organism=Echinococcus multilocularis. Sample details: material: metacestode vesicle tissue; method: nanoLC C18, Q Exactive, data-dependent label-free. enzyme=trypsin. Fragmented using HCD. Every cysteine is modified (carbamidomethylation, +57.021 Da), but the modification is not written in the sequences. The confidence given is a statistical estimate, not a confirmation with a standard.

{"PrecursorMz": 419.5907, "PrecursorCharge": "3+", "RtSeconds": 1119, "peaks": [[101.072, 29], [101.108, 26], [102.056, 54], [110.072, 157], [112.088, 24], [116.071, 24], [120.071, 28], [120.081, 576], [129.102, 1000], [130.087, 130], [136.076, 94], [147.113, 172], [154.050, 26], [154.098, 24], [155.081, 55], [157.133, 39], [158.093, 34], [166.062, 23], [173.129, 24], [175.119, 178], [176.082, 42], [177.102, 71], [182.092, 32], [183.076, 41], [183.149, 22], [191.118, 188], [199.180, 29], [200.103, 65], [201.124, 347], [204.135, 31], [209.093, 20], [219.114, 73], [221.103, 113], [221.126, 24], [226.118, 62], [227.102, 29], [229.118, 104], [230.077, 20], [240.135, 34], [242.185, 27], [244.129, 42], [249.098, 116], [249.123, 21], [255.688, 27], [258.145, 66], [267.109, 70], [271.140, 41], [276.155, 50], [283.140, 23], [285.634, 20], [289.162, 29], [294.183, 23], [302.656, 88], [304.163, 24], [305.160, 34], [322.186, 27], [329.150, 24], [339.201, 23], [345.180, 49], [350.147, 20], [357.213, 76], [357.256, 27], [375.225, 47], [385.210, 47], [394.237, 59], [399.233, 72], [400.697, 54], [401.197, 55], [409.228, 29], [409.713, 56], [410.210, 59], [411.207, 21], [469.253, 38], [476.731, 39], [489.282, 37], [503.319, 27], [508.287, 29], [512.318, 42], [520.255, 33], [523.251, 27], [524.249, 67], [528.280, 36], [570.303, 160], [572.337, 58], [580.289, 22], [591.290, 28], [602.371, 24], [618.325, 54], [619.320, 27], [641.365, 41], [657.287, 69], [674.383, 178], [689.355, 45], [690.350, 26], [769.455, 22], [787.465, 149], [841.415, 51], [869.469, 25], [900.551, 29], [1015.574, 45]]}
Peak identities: y1 147.113, y2 276.155, y3 375.225, y4 503.319, y6 674.383, y7 787.465, y7^2+ 394.237, y8 900.551, y9 1015.574, y9^2+ 508.287, y10^2+ 572.337, b2 242.185, b3 357.213, y1-H2O 129.102, y1-NH3 130.087, y2-H2O 258.145, y7-H2O 769.455, b3-H2O 339.201, imm(K) 101.108, imm(E) 102.056
Plausible peptides:
- IKDILGNKVEK (prob. 99%)
Modified residues: none
Chemical formula: C56H101N15O17
Monoisotopic mass: 1255.7500 Da
Explained intensity: 33%
Protein match: Heat shock protein 90 (EmuJ_000008700, A0A087VWA8)
Observed mass: 1255.750 Da
Residues whose order the peaks leave open: G6-N7